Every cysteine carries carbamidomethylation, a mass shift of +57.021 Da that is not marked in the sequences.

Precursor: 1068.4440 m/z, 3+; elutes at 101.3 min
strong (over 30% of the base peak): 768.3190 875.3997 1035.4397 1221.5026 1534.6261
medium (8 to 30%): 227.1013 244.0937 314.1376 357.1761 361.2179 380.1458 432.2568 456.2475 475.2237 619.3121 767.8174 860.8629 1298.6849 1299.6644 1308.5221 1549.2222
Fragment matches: y3 +SVR (361.2179) | y4 +A (432.2568) | y8 (875.3997) | y9 +C (1035.4397) | y11 +GE (1221.5026) | y12 +S (1308.5221) | y14 +PE (1534.6261) | y14++ (767.8174) | y15++ +W (860.8629) | b2 +QD (244.0937) | b3 +I (357.1761) | b4 +V (456.2475) | b5 +Y (619.3121) | internal PE (227.1013) | internal PES (314.1376)
Ranking:
1. QDIVYSVTCEQCWPESGECGPCEASVR (prob. 0.90)
Mods: only the fixed ones
Chemical formula: C131H199N37O49S4
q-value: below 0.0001
Source protein: Ephrin type-A receptor 2 (Epha2, Q03145)
Residues: 359-385
Neutral mass: 3202.310 Da

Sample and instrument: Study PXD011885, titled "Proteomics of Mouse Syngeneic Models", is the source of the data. Source species: Mus musculus. Conditions of this sample: strain: EMT6; tumor type: breast cancer; extract: membrane-enriched fraction. The proteins had been digested by trypsin. MS2 spectra: HCD, acquired on Q Exactive.